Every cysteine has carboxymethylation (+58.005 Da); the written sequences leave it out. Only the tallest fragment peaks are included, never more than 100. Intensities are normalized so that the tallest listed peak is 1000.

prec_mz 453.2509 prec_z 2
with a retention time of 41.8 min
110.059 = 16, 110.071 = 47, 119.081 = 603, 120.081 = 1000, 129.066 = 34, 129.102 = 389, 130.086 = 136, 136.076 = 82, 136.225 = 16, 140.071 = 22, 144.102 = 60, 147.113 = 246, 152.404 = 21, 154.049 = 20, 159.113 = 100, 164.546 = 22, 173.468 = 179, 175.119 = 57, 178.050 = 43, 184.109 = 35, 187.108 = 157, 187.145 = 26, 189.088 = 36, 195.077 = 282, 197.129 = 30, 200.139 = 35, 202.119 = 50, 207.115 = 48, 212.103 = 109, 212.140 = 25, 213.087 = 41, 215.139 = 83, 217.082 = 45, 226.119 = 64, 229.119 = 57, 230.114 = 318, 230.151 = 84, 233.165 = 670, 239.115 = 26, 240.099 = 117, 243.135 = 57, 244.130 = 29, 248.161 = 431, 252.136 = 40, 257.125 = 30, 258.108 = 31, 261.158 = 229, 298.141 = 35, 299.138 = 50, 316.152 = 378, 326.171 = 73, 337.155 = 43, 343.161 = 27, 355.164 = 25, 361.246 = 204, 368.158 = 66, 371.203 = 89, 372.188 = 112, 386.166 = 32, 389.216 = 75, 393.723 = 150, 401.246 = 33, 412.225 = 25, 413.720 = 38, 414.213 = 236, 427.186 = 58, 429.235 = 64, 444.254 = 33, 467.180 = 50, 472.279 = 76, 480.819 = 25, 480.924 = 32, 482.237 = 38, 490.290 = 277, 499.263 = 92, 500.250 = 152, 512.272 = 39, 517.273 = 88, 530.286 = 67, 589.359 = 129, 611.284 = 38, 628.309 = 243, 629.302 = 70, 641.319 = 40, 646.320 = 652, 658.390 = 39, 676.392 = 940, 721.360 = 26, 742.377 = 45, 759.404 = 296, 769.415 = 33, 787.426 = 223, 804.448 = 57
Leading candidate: TQSVEITK [confident, 99%]
Mods: none; Calculated monoisotopic mass: 904.4866 Da; Precursor error: +0.8 ppm; Share of listed intensity explained: 37%; Bonds covered: 7 of 7; From protein: CD2-associated protein (CD2AP, Q9Y5K6); Position in protein: 254-261; Neutral mass: 904.487 Da; Order not fixed by the main ion series: none
Peak assignments: y(1)-H2O 129.102; y(1)-NH3 130.086; y(1) 147.113; a(2) 202.119; b(2)-H2O 212.103; b(2)-NH3 213.087; b(2) 230.114; y(2)-H2O 230.151; y(2) 248.161; int. SVE-H2O 298.141; b(3)-H2O 299.138; int. SVE 316.152; y(3) 361.246; y(7)-H2O²⁺ 393.723; int. SVEI 429.235; y(4)-H2O 472.279; y(4) 490.290; y(5) 589.359; b(6)-NH3 641.319; y(6) 676.392; y(7)-NH3 787.426; y(7) 804.448

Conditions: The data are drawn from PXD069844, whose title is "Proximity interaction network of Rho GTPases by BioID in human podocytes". Material from Homo sapiens was analysed. Digestion was done with trypsin. Data were collected on Orbitrap Fusion.